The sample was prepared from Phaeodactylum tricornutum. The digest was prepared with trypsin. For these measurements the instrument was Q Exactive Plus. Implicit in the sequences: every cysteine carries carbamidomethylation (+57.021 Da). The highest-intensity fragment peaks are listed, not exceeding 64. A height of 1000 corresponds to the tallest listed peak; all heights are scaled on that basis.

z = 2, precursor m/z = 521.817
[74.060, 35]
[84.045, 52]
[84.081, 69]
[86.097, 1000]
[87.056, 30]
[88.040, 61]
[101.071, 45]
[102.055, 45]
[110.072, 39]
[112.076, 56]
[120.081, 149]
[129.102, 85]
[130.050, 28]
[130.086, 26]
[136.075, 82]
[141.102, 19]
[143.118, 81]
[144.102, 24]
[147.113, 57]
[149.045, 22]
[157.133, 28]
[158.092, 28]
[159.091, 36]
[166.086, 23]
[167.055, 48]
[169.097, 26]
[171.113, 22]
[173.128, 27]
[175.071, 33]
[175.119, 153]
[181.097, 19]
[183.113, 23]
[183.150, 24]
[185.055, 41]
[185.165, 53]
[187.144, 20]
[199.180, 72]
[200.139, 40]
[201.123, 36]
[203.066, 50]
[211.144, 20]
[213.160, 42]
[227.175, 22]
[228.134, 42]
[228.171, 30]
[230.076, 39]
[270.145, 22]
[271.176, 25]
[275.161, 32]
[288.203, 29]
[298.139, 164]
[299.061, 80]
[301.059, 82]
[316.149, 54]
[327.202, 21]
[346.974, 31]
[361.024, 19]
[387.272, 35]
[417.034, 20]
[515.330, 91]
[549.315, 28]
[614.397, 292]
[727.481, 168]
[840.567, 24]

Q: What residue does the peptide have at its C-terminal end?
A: It is arginine (R).

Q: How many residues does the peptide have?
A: Number of residues: 9.

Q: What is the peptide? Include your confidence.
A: DSLIVQVIR
ID confidence: 99%
Next best: -

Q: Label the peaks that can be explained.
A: 84.045 imm(Q-NH3), 86.097 imm(L/I), 88.040 a1, 101.071 imm(Q), 158.092 y1-NH3, 173.128 internal SL-CO, 175.071 a2, 175.119 y1, 183.113 internal SL-H2O, 185.055 b2-H2O, 185.165 internal IV-CO, 199.180 internal LI-CO, 200.139 internal VQ-CO, 201.123 internal SL, 203.066 b2, 213.160 internal IV, 227.175 internal LI, 228.134 internal VQ, 271.176 y2-NH3, 288.203 y2, 298.139 b3-H2O, 316.149 b3, 327.202 internal VQV, 387.272 y3, 515.330 y4, 614.397 y5, 727.481 y6, 840.567 y7